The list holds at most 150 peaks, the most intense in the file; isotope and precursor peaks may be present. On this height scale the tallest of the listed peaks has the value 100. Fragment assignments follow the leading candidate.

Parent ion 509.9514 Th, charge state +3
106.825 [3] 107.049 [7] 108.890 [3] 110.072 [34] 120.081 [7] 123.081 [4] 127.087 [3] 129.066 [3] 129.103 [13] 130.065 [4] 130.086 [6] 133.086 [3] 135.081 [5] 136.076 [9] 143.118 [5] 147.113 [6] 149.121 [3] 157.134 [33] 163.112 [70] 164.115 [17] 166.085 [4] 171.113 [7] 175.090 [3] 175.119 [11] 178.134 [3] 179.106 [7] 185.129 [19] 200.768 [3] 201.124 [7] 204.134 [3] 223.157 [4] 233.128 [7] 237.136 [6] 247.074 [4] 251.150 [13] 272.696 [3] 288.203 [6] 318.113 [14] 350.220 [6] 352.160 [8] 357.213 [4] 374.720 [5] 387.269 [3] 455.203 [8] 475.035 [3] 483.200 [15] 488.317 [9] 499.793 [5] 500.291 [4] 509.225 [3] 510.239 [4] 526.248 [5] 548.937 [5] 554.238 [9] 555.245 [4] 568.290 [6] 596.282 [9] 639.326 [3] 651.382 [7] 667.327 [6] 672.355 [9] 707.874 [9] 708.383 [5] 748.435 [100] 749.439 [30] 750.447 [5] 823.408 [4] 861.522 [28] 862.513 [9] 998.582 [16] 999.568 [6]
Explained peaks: y1 at 175.119, y2 at 288.203, y3 at 387.269, y4 at 488.317, y5 at 651.382, y6 at 748.435, y6^2+ at 374.720, y7 at 861.522, y8 at 998.582, y8^2+ at 499.793, y11^2+ at 672.355, y12^2+ at 707.874, b2 at 185.129, b6 at 667.327, a2 at 157.134, a6 at 639.326, internal TV at 201.124, internal HL-CO at 223.157, internal VH at 237.136, internal MD at 247.074, internal HL at 251.150, internal AMD at 318.113, internal VHL at 350.220, internal DVH at 352.160, internal MDVH at 483.200, imm(H) at 110.072, imm(Y) at 136.076, y8^2+ isotope at 500.291, y6 isotope at 749.439, y6 2nd isotope at 750.447
ID: LAMDVHLPYTVLR - confident, 99%
Elemental formula: C70H114N18O18S | Theoretical neutral mass: 1526.8279 Da | Precursor error: +2.9 ppm | Bond coverage: 10 of 12 | Protein match: Pyridine nucleotide-disulfide oxidoreductase (ANACAC_02460, B0MFC5) | Residues: 425-437 | Protein's organism: Anaerostipes caccae | Order taken from the database: M3-V5

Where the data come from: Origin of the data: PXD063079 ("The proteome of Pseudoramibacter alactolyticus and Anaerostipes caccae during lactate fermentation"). Organisms in this study: Anaerostipes caccae and Pseudoramibacter alactolyticus. Recorded for this sample: material: cells; time: mid-exponential phase. The protease here was trypsin. The spectra come from Q Exactive, and fragmentation was by HCD.